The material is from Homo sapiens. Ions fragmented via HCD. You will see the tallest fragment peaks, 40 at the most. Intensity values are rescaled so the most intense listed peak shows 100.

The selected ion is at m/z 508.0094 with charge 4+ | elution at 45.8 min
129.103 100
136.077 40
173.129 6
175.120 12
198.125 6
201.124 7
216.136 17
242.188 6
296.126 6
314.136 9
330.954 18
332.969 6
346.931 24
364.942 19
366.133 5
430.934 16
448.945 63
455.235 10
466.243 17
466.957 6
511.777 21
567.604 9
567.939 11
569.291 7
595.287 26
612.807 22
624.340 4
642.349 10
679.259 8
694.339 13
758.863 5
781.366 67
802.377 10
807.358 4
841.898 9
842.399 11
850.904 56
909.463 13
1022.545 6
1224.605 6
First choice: LSKPSEYSDLKWEYQR
Probability correct: 99%
Alternatives: -
Monoisotopic mass: 2027.9953 Da
Precursor error: +6.5 ppm
Share of listed intensity explained: 64%
Precursor neutral mass: 2028.008 Da
Fragment annotation:
129.103 100 none
136.077 40 immonium Y
173.129 6 a(2)
175.120 12 y(1)
198.125 6 int. SK-H2O
201.124 7 b(2)
216.136 17 int. SK
242.188 6 int. LK
296.126 6 int. PSE-H2O
314.136 9 int. PSE
330.954 18 none
332.969 6 none
346.931 24 none
364.942 19 none
366.133 5 int. YSD
430.934 16 none
448.945 63 none
455.235 10 y(6)++
466.243 17 y(3)
466.957 6 none
511.777 21 y(7)++
567.604 9 y(13)+++
567.939 11 y(13)+++ 13C
569.291 7 y(8)++
595.287 26 y(4)
612.807 22 y(9)++
624.340 4 b(6)-H2O
642.349 10 b(6)
679.259 8 int. PSEYSD
694.339 13 y(10)++
758.863 5 y(11)++
781.366 67 y(5)
802.377 10 y(12)++
807.358 4 none
841.898 9 y(13)-H2O++
842.399 11 y(13)-NH3++
850.904 56 y(13)++
909.463 13 y(6)
1022.545 6 y(7)
1224.605 6 y(9)